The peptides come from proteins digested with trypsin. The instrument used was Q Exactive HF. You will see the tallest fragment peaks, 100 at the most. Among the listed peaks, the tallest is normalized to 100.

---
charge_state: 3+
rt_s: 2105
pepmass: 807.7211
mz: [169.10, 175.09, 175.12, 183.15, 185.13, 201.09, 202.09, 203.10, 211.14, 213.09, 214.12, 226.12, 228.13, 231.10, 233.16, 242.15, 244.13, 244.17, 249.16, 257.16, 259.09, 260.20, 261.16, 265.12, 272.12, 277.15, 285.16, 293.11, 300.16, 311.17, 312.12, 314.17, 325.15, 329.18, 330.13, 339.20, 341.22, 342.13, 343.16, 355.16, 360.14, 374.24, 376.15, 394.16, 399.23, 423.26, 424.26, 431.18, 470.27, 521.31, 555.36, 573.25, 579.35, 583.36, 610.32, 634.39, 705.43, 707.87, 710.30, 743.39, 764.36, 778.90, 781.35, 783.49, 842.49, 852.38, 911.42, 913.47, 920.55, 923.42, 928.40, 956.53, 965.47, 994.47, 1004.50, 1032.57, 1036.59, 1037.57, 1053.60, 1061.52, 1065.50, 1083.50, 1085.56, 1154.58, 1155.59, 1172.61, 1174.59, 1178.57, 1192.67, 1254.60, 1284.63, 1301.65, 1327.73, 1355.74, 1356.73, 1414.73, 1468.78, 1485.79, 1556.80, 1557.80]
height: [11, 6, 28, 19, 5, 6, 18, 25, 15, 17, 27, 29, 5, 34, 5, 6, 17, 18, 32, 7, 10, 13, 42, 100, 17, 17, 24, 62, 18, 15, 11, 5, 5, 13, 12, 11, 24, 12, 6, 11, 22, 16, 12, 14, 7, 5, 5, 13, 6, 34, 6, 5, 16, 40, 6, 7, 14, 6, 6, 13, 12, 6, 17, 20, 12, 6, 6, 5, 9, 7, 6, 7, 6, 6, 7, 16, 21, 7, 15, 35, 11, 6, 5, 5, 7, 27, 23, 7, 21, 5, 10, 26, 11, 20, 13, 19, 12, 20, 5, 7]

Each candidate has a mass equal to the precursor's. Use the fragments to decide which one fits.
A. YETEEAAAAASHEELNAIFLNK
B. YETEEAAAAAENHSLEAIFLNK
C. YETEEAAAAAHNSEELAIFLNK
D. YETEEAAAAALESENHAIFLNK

YETEEAAAAALESENHAIFLNK, option D. Number of matched b and y ions: 13 for A, 13 for B, 13 for C and 17 for D.

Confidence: confident, 99%
Matched peaks: y2+ at 261.16 | y3+ at 374.24 | y4+ at 521.31 | y5+ at 634.39 | y6+ at 705.43 | y7+ at 842.49 | y8+ at 956.53 | y9+ at 1085.56 | y10+ at 1172.61 | y11+ at 1301.65 | y12+ at 1414.73 | y12++ at 707.87 | y13++ at 743.39 | y14+ at 1556.80 | y14++ at 778.90 | b2+ at 293.11 | b3+ at 394.16 | y2-NH3+ at 244.13 | y10-NH3+ at 1155.59 | y11-NH3+ at 1284.63 | b3-H2O+ at 376.15 | a2+ at 265.12 | int. AAA at 214.12 | int. EAA at 272.12 | int. AAAA at 285.16 | int. EEA-H2O at 312.12 | int. ALE at 314.17 | int. EEA at 330.13 | int. ETE-H2O at 342.13 | int. EAAA at 343.16 | int. ETE at 360.14 | int. TEEA at 431.18 | y14+ M+1 at 1557.80